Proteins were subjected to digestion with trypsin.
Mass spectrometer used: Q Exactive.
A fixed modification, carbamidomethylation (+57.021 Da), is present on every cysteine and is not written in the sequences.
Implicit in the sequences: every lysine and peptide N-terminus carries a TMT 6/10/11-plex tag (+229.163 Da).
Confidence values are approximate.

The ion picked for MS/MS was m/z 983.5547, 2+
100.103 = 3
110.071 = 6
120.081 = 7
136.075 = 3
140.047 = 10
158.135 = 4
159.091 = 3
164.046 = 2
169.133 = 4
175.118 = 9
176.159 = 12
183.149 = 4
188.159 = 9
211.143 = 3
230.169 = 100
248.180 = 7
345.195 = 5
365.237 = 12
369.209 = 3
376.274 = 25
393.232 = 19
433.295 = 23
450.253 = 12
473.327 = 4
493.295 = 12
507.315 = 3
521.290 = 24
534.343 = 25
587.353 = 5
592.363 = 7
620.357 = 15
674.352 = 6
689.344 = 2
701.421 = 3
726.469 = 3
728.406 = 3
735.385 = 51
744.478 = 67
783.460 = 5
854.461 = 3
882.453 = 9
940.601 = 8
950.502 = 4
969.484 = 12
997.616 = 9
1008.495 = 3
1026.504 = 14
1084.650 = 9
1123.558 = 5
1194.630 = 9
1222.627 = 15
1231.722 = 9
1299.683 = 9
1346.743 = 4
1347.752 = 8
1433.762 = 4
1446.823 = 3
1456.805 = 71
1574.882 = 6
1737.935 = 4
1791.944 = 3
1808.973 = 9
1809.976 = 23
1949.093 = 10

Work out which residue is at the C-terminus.
That is lysine (K).

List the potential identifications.
YGAVDFSGPVPLTGK, confident

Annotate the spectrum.
imm. F at 120.081, imm. Y at 136.075, PL-CO internal at 183.149, PL internal at 211.143, tag ion at 230.169, a1+ at 365.237, PLTG internal at 369.209, y1+ at 376.274, b1+ at 393.232, y2+ at 433.295, b2+ at 450.253, a3+ at 493.295, b3+ at 521.290, y3+ at 534.343, a4+ at 592.363, b4+ at 620.357, y5-H2O+ at 726.469, b5+ at 735.385, y5+ at 744.478, a6+ at 854.461, b6+ at 882.453, y7+ at 940.601, b7+ at 969.484, y8+ at 997.616, b8-H2O+ at 1008.495, b8+ at 1026.504, y9+ at 1084.650, b9+ at 1123.558, a10+ at 1194.630, b10+ at 1222.627, y10+ at 1231.722, y11+ at 1346.743